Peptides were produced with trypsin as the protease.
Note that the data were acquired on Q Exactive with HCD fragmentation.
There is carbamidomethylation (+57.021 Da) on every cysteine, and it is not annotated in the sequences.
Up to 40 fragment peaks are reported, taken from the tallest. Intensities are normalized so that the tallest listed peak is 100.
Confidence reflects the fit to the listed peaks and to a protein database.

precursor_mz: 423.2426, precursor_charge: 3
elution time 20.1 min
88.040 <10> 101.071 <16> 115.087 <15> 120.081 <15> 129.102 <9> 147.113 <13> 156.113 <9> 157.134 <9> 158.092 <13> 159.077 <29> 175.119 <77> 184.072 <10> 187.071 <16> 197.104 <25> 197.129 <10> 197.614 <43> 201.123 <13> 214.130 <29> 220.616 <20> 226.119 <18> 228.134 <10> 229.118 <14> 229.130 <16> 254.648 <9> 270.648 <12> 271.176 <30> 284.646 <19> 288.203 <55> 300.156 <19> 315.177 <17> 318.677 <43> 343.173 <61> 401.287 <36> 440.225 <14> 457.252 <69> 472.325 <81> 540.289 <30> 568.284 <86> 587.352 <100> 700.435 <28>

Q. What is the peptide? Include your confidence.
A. GREPQIDALLR
Estimated probability: 99%

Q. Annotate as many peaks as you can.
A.
  88.040 D immonium
  101.071 Q immonium
  158.092 y1-NH3
  159.077 internal DA-CO
  175.119 y1
  187.071 internal DA
  197.104 b2-NH3
  201.123 internal ID-CO
  214.130 b2
  220.616 b4++
  226.119 internal PQ
  229.118 internal ID
  271.176 y2-NH3
  284.646 b5++
  288.203 y2
  300.156 internal IDA
  315.177 a3
  343.173 b3
  401.287 y3
  440.225 b4
  472.325 y4
  540.289 a5
  568.284 b5
  587.352 y5
  700.435 y6

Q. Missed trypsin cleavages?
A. Cleavage did not occur after R2; the total is 1.

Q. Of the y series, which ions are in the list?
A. y1, y2, y3, y4, y5 and y6.